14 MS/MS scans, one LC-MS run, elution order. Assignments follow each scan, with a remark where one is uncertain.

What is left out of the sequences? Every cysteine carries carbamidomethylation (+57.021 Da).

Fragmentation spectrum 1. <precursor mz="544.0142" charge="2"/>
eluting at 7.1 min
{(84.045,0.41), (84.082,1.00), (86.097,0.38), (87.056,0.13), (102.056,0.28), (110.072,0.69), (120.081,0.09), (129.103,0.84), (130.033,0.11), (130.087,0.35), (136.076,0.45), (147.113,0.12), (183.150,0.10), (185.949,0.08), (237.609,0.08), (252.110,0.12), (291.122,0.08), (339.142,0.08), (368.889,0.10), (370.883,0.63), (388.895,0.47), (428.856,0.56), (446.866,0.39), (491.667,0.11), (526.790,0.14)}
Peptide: no peptide assigned

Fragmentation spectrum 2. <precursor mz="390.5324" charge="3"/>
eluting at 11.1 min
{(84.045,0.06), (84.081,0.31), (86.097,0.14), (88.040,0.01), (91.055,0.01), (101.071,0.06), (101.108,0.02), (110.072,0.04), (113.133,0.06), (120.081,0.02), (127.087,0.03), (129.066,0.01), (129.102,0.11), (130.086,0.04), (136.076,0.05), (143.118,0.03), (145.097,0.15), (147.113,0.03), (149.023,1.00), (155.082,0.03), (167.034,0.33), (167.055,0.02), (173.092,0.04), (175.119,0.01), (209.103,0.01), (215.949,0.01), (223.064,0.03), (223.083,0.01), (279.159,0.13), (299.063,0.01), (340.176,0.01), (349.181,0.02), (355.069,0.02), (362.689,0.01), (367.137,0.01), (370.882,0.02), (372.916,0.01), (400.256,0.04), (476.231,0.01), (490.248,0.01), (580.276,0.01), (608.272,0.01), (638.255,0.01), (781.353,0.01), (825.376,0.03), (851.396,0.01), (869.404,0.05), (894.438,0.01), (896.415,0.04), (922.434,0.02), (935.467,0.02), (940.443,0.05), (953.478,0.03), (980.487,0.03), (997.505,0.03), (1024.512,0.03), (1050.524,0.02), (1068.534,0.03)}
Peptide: none found

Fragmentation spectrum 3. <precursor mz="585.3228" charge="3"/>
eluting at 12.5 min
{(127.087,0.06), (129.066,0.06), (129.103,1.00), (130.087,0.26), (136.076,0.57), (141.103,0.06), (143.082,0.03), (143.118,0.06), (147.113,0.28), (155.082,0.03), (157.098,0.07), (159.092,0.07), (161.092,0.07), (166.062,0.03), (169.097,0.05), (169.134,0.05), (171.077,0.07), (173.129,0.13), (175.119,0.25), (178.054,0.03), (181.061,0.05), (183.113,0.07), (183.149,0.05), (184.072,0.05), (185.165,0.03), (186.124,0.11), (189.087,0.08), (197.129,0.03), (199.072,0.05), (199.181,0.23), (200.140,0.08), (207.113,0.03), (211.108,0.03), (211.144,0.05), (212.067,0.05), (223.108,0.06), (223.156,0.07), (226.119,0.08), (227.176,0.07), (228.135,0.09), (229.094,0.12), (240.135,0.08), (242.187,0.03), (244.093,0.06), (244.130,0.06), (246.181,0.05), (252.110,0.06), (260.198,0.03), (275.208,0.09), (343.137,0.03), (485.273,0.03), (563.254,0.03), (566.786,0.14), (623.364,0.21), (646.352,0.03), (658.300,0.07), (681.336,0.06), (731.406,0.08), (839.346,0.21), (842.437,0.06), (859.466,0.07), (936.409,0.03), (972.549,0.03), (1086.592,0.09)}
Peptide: IINNNVNIQNNDIKK (confidence 0.99)
Modified residues: none
Monoisotopic mass: 1752.9482 Da
Precursor mass error: -1.0 ppm
Backbone bonds with an ion: 7 of 14
Labelled peaks:
129.103 → y1-H2O
147.113 → y1
130.087 → y1-NH3
199.181 → a2
1086.592 → y9
275.208 → y2
731.406 → y6
859.466 → y7
227.176 → b2
842.437 → y7-NH3
972.549 → y8

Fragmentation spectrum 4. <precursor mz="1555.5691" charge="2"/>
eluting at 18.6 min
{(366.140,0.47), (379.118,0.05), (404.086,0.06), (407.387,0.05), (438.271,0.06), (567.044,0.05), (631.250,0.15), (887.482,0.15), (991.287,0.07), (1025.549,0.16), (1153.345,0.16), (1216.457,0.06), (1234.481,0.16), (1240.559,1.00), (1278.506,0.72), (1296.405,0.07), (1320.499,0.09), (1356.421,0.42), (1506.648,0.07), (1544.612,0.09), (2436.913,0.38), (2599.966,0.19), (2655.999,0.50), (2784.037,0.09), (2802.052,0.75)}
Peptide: unknown

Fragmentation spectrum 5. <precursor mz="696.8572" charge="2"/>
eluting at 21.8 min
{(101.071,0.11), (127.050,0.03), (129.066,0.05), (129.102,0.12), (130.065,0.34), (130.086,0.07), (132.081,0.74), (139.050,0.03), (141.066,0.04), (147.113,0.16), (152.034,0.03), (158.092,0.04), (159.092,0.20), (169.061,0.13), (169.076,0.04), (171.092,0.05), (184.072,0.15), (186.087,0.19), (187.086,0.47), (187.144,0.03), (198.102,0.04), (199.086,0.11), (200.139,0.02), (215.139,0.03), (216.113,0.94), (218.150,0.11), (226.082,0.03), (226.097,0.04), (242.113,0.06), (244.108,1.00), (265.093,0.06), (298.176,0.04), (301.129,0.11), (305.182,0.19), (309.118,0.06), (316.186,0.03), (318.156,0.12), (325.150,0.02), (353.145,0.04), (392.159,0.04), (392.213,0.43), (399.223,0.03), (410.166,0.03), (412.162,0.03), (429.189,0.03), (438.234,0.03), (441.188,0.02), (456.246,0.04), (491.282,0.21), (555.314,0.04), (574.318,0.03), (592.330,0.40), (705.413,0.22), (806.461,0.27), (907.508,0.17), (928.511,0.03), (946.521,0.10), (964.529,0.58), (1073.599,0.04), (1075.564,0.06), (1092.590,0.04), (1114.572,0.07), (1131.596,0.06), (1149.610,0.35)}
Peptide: unknown

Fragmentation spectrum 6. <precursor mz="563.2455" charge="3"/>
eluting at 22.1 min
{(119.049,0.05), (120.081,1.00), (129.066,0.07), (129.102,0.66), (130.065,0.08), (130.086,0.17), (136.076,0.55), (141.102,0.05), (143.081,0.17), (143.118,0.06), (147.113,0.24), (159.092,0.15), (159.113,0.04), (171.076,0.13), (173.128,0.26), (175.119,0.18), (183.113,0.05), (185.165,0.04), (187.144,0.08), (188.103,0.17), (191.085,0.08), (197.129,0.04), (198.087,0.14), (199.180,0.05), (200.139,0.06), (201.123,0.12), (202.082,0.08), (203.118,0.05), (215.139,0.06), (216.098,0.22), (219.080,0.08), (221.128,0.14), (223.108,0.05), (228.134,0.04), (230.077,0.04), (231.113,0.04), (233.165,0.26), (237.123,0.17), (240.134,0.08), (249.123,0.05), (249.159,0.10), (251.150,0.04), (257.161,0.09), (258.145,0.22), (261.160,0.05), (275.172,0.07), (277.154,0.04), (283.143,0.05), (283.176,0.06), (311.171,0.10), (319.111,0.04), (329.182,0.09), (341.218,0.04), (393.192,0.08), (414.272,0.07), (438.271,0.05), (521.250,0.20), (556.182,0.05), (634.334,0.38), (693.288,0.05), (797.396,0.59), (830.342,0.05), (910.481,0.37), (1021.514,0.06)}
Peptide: unidentified

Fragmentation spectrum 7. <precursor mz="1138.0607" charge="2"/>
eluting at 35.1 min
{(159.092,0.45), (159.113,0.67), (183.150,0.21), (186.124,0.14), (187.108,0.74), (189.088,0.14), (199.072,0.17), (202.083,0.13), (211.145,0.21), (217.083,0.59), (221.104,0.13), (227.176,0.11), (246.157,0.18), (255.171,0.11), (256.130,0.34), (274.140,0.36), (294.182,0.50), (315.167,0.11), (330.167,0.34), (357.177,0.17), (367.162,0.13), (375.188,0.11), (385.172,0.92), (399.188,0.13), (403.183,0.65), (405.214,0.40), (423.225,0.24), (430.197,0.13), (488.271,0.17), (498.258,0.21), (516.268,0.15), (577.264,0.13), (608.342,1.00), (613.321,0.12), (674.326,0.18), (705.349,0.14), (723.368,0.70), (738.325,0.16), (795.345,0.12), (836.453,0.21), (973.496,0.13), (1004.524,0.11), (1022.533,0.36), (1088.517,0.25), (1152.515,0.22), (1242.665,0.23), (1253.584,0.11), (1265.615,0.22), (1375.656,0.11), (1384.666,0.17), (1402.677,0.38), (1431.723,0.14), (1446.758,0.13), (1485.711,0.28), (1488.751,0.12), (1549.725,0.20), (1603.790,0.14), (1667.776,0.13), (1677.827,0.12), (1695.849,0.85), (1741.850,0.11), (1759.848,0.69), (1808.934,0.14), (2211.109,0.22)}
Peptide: no reliable match

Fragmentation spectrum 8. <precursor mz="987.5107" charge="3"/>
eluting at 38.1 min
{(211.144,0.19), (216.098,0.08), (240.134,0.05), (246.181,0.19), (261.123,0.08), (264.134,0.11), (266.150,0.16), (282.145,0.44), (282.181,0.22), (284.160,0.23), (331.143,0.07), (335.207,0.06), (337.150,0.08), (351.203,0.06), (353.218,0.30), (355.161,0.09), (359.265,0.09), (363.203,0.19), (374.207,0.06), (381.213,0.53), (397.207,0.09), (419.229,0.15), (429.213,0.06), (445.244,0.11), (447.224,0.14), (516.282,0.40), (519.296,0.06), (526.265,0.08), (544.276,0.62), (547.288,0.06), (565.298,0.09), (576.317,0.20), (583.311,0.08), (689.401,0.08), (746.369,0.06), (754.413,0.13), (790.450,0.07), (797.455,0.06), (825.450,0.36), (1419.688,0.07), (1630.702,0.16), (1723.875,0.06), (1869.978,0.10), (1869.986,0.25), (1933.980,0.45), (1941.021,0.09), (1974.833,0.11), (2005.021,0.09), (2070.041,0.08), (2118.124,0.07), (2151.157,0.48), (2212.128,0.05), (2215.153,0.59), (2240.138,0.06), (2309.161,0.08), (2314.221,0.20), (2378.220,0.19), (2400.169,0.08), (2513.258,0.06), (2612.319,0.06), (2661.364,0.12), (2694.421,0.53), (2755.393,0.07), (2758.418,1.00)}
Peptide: no confident match

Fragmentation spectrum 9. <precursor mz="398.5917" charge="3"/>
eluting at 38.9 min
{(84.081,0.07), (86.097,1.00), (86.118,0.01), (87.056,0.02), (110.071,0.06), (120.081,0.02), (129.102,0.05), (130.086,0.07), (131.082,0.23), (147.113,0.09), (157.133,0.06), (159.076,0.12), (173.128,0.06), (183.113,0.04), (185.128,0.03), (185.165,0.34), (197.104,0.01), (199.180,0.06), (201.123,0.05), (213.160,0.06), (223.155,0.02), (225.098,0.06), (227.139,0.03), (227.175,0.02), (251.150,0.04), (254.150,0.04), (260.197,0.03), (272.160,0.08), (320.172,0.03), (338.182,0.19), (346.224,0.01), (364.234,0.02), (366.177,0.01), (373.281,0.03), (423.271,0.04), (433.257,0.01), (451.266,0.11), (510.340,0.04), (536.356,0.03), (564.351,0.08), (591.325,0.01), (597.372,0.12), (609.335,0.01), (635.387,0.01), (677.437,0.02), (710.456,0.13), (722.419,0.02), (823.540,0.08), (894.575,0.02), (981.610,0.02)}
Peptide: VLSALLSHLIK (confidence 0.99)
Modified residues: none
Monoisotopic mass: 1192.7543 Da
Precursor mass error: -0.9 ppm
Backbone bonds with an ion: 9 of 10
Labelled peaks:
86.097 → Imm-L/I
185.165 → a2
131.082 → internal SA-CO
338.182 → internal LSH
710.456 → y6
597.372 → y5
159.076 → internal SA
451.266 → internal LLSH
147.113 → y1
272.160 → internal LSA
823.540 → y7
84.081 → Imm-K-NH3
130.086 → y1-NH3
225.098 → internal SH
213.160 → b2
173.128 → internal LS-CO
199.180 → internal LL-CO
110.071 → Imm-H
157.133 → internal AL-CO
129.102 → y1-H2O
201.123 → internal LS
254.150 → internal LSA-H2O
251.150 → internal HL
510.340 → y4
183.113 → internal LS-H2O
373.281 → y3
320.172 → internal LSH-H2O
260.197 → y2
185.128 → internal AL
894.575 → y8
981.610 → y9
227.175 → internal LL
223.155 → internal HL-CO
364.234 → internal HLI
197.104 → internal SH-CO

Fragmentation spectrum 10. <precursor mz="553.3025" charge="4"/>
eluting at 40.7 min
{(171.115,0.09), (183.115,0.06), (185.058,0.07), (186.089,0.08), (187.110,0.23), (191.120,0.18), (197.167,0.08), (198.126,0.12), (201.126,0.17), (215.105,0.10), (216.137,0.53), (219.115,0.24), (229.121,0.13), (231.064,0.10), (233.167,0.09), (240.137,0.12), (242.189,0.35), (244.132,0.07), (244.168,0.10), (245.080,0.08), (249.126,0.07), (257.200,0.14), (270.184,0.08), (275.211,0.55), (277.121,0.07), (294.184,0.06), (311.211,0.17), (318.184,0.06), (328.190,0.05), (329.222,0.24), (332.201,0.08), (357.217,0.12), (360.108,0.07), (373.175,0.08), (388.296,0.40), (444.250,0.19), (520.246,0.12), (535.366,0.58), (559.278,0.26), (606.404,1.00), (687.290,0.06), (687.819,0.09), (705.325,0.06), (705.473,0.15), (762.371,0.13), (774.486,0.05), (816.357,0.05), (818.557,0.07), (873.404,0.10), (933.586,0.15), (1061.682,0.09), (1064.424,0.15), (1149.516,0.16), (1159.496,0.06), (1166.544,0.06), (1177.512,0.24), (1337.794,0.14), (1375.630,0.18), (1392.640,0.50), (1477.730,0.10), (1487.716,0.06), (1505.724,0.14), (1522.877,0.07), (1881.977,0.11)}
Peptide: not identified

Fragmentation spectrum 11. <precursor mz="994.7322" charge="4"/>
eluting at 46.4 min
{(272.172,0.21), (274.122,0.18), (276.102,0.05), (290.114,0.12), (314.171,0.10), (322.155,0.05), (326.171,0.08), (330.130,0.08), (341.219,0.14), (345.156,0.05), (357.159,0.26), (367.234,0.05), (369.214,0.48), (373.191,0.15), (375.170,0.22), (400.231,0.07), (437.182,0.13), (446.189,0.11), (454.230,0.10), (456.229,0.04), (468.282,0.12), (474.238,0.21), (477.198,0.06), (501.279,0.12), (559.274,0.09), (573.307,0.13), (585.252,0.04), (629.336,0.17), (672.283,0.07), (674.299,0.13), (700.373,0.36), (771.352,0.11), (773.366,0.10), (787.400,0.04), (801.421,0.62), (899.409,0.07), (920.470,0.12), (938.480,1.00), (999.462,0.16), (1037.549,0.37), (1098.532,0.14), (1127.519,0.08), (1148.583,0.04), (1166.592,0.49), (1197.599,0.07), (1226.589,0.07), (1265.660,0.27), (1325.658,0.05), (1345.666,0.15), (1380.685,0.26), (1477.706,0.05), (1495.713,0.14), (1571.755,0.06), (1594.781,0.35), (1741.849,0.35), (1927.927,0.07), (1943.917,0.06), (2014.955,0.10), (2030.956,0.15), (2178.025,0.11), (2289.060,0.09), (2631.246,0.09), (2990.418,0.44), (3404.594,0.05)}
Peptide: unassigned

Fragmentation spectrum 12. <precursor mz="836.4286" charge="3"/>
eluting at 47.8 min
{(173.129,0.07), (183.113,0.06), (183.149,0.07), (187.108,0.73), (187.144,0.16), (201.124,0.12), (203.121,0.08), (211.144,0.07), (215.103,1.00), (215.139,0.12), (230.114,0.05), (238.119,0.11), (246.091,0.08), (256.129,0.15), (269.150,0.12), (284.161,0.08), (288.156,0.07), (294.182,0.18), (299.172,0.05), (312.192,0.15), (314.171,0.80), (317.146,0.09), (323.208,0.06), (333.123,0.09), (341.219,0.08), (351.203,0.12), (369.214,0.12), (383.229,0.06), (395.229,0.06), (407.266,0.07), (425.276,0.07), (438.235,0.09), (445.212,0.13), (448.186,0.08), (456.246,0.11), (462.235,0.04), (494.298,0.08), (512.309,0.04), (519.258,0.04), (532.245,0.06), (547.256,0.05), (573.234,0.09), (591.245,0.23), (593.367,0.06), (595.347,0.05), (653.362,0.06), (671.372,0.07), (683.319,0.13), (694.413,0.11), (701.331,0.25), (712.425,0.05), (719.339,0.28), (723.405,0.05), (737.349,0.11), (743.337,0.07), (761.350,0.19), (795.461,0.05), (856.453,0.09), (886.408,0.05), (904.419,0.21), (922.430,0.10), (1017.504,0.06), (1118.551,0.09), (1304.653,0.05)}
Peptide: no peptide assigned

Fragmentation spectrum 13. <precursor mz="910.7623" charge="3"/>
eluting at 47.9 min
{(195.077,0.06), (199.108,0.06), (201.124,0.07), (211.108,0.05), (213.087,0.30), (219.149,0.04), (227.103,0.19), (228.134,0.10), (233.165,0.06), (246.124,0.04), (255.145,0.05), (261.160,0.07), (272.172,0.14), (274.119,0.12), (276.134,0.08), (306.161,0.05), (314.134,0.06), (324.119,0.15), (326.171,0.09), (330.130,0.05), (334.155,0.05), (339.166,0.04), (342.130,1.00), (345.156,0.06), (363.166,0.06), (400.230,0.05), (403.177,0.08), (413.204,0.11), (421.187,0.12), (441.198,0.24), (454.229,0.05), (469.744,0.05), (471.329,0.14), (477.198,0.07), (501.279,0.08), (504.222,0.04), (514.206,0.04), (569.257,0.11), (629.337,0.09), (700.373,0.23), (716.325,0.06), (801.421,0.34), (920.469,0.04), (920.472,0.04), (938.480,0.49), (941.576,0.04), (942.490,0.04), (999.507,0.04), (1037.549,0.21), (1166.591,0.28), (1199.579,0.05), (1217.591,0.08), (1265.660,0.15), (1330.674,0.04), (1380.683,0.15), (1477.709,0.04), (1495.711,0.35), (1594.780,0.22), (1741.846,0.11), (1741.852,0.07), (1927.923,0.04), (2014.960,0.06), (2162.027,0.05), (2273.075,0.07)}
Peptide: none found

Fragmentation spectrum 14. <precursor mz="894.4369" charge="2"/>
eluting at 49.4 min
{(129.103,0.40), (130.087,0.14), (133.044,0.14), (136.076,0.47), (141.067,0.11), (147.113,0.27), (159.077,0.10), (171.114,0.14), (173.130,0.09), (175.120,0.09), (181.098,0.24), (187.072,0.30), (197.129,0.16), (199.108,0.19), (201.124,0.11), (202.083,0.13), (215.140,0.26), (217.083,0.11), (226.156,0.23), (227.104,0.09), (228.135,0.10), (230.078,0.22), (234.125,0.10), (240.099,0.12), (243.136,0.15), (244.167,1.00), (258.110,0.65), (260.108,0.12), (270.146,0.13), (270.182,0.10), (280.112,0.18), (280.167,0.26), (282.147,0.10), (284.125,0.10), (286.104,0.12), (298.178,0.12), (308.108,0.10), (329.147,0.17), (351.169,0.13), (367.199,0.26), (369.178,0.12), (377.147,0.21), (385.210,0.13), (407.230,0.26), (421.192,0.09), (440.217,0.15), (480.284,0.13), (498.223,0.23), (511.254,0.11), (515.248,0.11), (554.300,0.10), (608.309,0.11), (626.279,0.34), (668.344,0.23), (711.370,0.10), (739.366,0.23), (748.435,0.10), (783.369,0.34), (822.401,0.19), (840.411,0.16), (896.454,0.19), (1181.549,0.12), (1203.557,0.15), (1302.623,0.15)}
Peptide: unknown

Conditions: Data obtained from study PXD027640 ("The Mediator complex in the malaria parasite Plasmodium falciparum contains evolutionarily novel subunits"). The sample is from Plasmodium falciparum 3D7. Recorded for this sample: strain: 3D7; genotype: PfMed31 HA-tagged; treatment: bait: PfMed31-HA. The proteins underwent trypsin digestion. Acquired on Q Exactive.